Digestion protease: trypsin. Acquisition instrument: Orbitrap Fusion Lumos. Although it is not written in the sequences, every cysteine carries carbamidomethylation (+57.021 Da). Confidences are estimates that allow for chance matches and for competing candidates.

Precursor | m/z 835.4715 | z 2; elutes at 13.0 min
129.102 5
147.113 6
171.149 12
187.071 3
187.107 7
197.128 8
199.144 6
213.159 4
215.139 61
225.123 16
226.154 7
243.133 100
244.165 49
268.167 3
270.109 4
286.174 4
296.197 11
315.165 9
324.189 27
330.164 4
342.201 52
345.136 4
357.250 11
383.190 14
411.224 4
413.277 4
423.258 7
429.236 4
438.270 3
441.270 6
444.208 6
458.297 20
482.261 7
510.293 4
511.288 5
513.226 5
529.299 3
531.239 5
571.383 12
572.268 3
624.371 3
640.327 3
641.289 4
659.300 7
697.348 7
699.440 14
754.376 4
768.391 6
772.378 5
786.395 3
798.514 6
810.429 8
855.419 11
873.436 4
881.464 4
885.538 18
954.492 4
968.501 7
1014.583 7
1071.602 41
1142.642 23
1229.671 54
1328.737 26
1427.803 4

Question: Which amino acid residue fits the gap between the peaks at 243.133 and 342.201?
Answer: It works out to 99.068, which fits valine (V) (residue mass 99.068).

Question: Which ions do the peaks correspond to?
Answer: 147.11 (y1), 244.17 (y2), 357.25 (y3), 458.30 (y4), 571.38 (y5), 699.44 (y6), 798.51 (y7), 885.54 (y8), 1014.58 (y9), 1071.60 (y10), 1142.64 (y11), 1229.67 (y12), 1328.74 (y13), 1427.80 (y14), 243.13 (b2), 342.20 (b3), 441.27 (b4), 129.10 (y1-H2O), 226.15 (y2-H2O), 225.12 (b2-H2O), 324.19 (b3-H2O), 423.26 (b4-H2O), 510.29 (b5-H2O), 215.14 (a2), 413.28 (a4), 171.15 (VV-CO internal), 187.07 (GE internal), 187.11 (VS internal), 199.14 (VV internal), 213.16 (LV internal), 268.17 (VVS-H2O internal), 286.17 (VVS internal), 315.17 (SVQ internal), 444.21 (ESVQ internal)

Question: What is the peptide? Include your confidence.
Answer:
  ELVVSAGESVQITLPK (prob. 0.99)

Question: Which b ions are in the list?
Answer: b2, b3 and b4.

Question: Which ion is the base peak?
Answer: What appears at m/z 243.133 is b2, namely the first 2 residues (EL), charge 1+.